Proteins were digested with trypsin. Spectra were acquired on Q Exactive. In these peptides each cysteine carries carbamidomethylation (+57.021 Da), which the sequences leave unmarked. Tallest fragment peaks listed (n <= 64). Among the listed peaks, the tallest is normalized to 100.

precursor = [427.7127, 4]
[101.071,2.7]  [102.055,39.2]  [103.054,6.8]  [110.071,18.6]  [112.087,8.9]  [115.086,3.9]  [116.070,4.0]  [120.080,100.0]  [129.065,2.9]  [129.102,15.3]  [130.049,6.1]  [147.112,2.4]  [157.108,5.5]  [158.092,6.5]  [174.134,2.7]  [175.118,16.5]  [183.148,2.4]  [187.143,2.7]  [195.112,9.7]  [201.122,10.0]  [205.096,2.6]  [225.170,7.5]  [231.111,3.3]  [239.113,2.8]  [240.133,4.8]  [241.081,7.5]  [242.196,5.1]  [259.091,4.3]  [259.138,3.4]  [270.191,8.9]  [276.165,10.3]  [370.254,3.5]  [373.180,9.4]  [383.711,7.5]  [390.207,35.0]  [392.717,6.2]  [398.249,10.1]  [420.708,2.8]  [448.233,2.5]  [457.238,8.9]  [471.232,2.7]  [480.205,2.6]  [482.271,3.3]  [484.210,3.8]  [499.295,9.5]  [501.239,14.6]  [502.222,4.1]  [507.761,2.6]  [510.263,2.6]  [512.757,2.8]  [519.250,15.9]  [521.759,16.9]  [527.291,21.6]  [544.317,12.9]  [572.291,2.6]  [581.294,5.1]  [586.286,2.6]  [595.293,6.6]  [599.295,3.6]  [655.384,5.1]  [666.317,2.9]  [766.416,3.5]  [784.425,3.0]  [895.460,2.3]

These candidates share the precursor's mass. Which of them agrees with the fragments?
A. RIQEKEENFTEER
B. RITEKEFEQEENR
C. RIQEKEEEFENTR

Choose C, RIQEKEEEFENTR. Matched b and y ions stand at 8 for A, 3 for B and 14 for C.

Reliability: very high
Peak identities: y1 (175.118), y2 (276.165), y3 (390.207), y4 (519.250), y5 (666.317), b2 (270.191), b3 (398.249), b4 (527.291), b5 (655.384), b6 (784.425), b6^2+ (392.717), b7^2+ (457.238), b8^2+ (521.759), b9^2+ (595.293), y1-H2O (157.108), y1-NH3 (158.092), y2-NH3 (259.138), y3-NH3 (373.180), y4-H2O (501.239), y4-NH3 (502.222), b4-NH3 (510.263), b6-H2O (766.416), b6-H2O^2+ (383.711), b7-H2O (895.460), b7-H2O^2+ (448.233), b8-H2O^2+ (512.757), b9-H2O^2+ (586.286), a2 (242.196), a3 (370.254), a4 (499.295), internal EE-H2O (241.081), internal EE (259.091), imm Q (101.071), imm E (102.055), imm R-NH3 (112.087), imm F (120.080)